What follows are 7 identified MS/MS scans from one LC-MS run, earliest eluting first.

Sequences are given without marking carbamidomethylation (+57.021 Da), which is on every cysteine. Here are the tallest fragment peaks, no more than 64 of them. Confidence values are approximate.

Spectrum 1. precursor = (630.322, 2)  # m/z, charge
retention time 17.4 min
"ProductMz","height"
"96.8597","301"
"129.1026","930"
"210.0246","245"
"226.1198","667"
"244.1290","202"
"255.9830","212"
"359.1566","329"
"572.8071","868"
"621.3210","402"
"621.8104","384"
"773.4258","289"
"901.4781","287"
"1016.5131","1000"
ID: DKDQINRGGEK - good, 90%
Modifications: none
Explained intensity: 88%
Backbone bonds with an ion: 4 of 10
Measured neutral mass: 1258.629 Da
Explained peaks: 129.1026: y1-H2O, 226.1198: b2-H2O, 244.1290: b2, 359.1566: b3, 572.8071: y10++, 621.3210: precursor-H2O++, 621.8104: precursor-NH3++, 773.4258: y7, 901.4781: y8, 1016.5131: y9

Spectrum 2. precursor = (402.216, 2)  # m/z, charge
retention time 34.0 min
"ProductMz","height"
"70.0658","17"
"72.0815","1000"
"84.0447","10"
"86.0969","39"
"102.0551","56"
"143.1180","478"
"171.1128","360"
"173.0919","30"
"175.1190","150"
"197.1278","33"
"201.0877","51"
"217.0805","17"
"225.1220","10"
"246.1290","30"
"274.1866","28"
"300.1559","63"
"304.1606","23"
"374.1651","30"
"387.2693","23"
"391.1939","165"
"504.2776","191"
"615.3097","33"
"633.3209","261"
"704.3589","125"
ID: VAELSER - firm, 99%
Modifications: none
Explained intensity: 96%
Backbone bonds with an ion: 6 of 6
Measured neutral mass: 802.417 Da
Explained peaks: 72.0815: imm(V), 84.0447: imm(E-H2O), 86.0969: imm(L/I), 102.0551: imm(E), 143.1180: a2, 171.1128: b2, 173.0919: internal-AE-CO, 175.1190: y1, 201.0877: internal-AE, 217.0805: internal-SE, 300.1559: b3, 304.1606: y2, 374.1651: y3-NH3, 391.1939: y3, 504.2776: y4, 615.3097: y5-H2O, 633.3209: y5, 704.3589: y6

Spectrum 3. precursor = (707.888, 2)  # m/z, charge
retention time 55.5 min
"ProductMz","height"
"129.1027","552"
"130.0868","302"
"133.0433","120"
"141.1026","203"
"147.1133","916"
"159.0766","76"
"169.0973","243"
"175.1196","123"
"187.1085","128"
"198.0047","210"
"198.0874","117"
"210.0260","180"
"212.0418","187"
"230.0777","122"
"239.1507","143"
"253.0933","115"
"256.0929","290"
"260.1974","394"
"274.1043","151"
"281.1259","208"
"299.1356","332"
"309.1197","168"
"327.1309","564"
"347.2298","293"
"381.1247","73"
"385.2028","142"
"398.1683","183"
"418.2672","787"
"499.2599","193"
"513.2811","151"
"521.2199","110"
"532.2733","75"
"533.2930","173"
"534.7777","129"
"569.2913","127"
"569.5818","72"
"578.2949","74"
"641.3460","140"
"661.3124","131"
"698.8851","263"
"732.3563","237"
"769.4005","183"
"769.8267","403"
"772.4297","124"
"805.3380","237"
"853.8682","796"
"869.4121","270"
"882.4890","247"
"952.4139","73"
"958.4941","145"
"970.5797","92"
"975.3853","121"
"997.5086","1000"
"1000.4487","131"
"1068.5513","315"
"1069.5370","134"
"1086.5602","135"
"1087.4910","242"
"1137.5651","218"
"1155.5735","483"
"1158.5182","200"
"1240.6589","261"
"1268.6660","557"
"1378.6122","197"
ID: VRQEQQLDASLK - firm, 99%
Modifications: none
Explained intensity: 50%
Backbone bonds with an ion: 8 of 11
Measured neutral mass: 1413.761 Da
Explained peaks: 129.1027: y1-H2O, 130.0868: y1-NH3, 147.1133: y1, 159.0766: internal-AS, 239.1507: b2-NH3, 260.1974: y2, 347.2298: y3, 385.2028: b6++, 418.2672: y4, 499.2599: b8++, 513.2811: b4, 533.2930: y5, 534.7777: b9++, 569.2913: b10-H2O++, 578.2949: b10++, 641.3460: b5, 698.8851: precursor-H2O++, 769.4005: b6, 882.4890: b7, 997.5086: b8, 1068.5513: b9, 1137.5651: b10-H2O, 1155.5735: b10, 1268.6660: b11
Probable co-eluting peptide: EGSAAPACGYASMHAEQQEK, charge 3, m/z 707.97; its peaks: 274.1043: b3, 532.2733: y4, 732.3563: y6, 869.4121: y7, 1087.4910: y9, 1158.5182: y10, 1378.6122: y12

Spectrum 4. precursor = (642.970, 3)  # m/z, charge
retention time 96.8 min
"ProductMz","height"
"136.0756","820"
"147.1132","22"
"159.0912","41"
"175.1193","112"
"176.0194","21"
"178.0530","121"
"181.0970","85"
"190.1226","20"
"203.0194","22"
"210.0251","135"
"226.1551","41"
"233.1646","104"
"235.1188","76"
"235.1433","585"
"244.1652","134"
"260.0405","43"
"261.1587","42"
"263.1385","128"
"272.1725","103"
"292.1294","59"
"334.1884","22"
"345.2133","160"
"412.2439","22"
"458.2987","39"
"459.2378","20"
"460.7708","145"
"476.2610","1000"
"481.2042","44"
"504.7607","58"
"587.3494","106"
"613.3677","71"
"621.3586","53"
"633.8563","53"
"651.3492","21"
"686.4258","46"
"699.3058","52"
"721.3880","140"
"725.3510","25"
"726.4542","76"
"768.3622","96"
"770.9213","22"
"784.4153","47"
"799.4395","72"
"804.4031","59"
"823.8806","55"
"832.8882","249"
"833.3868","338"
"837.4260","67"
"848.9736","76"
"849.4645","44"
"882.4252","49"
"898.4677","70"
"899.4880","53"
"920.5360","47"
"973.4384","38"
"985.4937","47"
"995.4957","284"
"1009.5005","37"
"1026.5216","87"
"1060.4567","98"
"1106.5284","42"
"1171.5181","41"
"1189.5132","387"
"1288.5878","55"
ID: YVESATWVERDDPGFR - good, 90%
Modifications: none
Explained intensity: 48%
Backbone bonds with an ion: 5 of 15
Measured neutral mass: 1925.888 Da
Explained peaks: 136.0756: imm(Y), 159.0912: imm(W), 175.1193: y1, 235.1433: a2, 263.1385: b2, 459.2378: y4-NH3, 476.2610: y4, 768.3622: y13++, 823.8806: y14-H2O++, 832.8882: y14++, 833.3868: y14++ isotope, 882.4252: y15++, 973.4384: y8-H2O
Probable co-eluting peptide: LFQNYYLPTK, charge 2, m/z 643.84; its peaks: 147.1132: y1, 261.1587: b2, 345.2133: y3, 458.2987: y4, 621.3586: y5, 898.4677: y7, 1026.5216: y8

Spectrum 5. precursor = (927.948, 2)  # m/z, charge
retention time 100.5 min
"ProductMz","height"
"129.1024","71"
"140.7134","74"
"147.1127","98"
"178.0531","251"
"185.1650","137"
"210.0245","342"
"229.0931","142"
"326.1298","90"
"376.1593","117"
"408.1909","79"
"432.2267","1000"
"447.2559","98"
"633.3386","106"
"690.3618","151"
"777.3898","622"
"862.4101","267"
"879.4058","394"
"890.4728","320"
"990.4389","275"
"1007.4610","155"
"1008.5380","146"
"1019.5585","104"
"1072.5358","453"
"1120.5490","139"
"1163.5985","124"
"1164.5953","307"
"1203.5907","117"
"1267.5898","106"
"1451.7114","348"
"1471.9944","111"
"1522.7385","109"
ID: VINNFM(+15.99)IQGGGFEPGMK - good, 90%
Modifications: oxidation on M6
Explained intensity: 47%
Backbone bonds with an ion: 6 of 16
Measured neutral mass: 1853.881 Da
Explained peaks: 129.1024: y1-H2O, 147.1127: y1, 185.1650: a2, 229.0931: internal-NN, 376.1593: internal-NNF, 432.2267: y4, 879.4058: y9, 990.4389: y10-NH3, 1007.4610: y10, 1072.5358: b10-H2O, 1120.5490: y11, 1203.5907: y12-CH4SO, 1267.5898: y12

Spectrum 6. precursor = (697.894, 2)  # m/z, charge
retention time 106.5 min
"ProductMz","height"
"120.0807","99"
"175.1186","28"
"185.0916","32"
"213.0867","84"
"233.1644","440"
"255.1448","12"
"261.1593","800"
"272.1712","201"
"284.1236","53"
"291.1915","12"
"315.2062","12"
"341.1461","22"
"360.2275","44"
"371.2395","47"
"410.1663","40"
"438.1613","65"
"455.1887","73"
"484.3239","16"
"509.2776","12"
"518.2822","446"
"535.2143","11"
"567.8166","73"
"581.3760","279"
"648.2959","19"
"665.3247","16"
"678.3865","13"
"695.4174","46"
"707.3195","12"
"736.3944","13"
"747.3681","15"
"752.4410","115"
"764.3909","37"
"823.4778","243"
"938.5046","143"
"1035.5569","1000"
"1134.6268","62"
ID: LFVPDAGNPLVPR - firm, 99%
Modifications: none
Explained intensity: 95%
Backbone bonds with an ion: 11 of 12
Measured neutral mass: 1393.773 Da
Explained peaks: 120.0807: imm(F), 175.1186: y1, 185.0916: internal-PD-CO, 213.0867: internal-PD, 233.1644: a2, 255.1448: y2-NH3, 261.1593: b2, 272.1712: y2, 284.1236: internal-PDA, 341.1461: internal-PDAG, 360.2275: b3, 371.2395: y3, 455.1887: internal-PDAGN, 484.3239: y4, 509.2776: y10-H2O++, 518.2822: y10++, 567.8166: y11++, 581.3760: y5, 678.3865: y6-NH3, 695.4174: y6, 752.4410: y7, 823.4778: y8, 938.5046: y9, 1035.5569: y10, 1134.6268: y11

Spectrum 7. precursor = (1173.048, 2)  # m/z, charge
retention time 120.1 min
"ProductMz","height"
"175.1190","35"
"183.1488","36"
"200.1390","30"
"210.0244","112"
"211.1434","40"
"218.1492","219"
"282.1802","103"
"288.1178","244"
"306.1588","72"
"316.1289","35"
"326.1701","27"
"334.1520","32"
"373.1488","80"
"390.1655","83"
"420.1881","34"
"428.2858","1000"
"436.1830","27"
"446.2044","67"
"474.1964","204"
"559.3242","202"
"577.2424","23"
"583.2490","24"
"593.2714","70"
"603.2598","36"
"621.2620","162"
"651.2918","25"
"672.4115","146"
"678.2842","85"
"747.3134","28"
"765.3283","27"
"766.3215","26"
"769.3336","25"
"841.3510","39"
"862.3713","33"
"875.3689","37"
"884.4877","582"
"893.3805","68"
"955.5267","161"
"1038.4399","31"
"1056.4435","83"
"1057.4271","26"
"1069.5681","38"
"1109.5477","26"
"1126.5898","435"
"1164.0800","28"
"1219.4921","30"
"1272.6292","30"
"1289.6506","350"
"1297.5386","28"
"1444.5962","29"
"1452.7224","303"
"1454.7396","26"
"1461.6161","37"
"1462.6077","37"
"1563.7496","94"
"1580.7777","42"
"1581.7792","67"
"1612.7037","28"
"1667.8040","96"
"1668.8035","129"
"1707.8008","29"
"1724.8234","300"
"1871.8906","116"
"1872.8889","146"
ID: TGEWFGSQYYGNAPDLMPIAK - firm, 99%
Modifications: none
Explained intensity: 91%
Backbone bonds with an ion: 15 of 20
Measured neutral mass: 2344.081 Da
Explained peaks: 183.1488: internal-PI-CO, 200.1390: y2-H2O, 211.1434: internal-PI, 218.1492: y2, 282.1802: internal-PIA, 288.1178: b3, 306.1588: internal-WF-CO, 316.1289: internal-EW, 326.1701: internal-PDL, 334.1520: internal-WF, 373.1488: internal-GEW, 420.1881: internal-FGSQ, 428.2858: y4, 436.1830: internal-GSQY, 446.2044: a4, 474.1964: b4, 559.3242: y5, 593.2714: a5, 603.2598: b5-H2O, 621.2620: b5, 672.4115: y6, 678.2842: b6, 747.3134: b7-H2O, 875.3689: b8-H2O, 884.4877: y8, 893.3805: b8, 955.5267: y9, 1038.4399: b9-H2O, 1056.4435: b9, 1069.5681: y10, 1126.5898: y11, 1219.4921: b10, 1272.6292: y12-NH3, 1289.6506: y12, 1452.7224: y13, 1461.6161: b13, 1462.6077: b13 isotope, 1563.7496: y14-NH3, 1580.7777: y14, 1581.7792: y14 isotope, 1667.8040: y15, 1668.8035: y15 isotope, 1707.8008: y16-NH3, 1724.8234: y16, 1871.8906: y17, 1872.8889: y17 isotope

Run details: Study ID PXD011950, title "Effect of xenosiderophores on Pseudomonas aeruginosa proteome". Organism of origin: Pseudomonas aeruginosa PAO1. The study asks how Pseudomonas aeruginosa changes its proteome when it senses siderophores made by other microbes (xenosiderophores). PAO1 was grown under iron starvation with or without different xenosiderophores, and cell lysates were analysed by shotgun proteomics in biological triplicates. Cells lysed by sonication; protein precipitated with ammonium acetate in methanol, reduced, alkylated and digested with trypsin; nanoLC-MS/MS on an EASY-nLC 1000 with a Q Exactive Plus, label-free shotgun proteomics. The sample: strain: PAO1; material: cell lysate; medium: iron-starvation medium. The protease used was trypsin.